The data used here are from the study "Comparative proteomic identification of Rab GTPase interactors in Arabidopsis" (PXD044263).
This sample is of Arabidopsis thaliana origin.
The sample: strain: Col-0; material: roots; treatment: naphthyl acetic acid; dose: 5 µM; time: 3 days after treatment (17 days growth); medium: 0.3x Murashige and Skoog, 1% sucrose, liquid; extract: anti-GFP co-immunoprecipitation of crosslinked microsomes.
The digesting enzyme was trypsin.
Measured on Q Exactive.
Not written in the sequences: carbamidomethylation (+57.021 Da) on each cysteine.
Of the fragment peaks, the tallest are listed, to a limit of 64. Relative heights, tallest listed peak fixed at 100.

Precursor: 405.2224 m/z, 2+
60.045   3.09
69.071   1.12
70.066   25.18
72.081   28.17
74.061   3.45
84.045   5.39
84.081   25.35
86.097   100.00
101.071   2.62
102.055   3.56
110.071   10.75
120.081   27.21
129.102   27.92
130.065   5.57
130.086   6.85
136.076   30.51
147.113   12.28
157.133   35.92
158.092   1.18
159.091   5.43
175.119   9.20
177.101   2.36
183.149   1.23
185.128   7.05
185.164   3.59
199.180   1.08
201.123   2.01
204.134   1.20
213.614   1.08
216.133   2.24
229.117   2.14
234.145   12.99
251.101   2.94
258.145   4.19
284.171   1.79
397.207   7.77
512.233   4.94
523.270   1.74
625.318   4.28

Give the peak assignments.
{"Imm-S": 60.045, "Imm-K-NH3": 84.081, "Imm-L/I": 86.097, "y1-H2O": 129.102, "y1-NH3": 130.086, "Imm-Y": 136.076, "y1": 147.113, "a2": 157.133, "b2": 185.128, "internal-LD-CO": 201.123, "y2-H2O": 216.133, "internal-LD": 229.117, "y2": 234.145, "internal-YS": 251.101, "y3": 397.207, "y4": 512.233, "y5": 625.318}

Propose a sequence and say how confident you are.
ALLDYSK (99%)

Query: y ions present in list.
y1, y2, y3, y4 and y5.

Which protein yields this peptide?
Vacuolar sorting protein 18 (VPS18, F4IDS7), residues 274 to 280; number of other genes with the same peptide: 3.

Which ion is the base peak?
The ion at m/z 86.097 is Imm-L/I, corresponding to the immonium ion of leucine or isoleucine.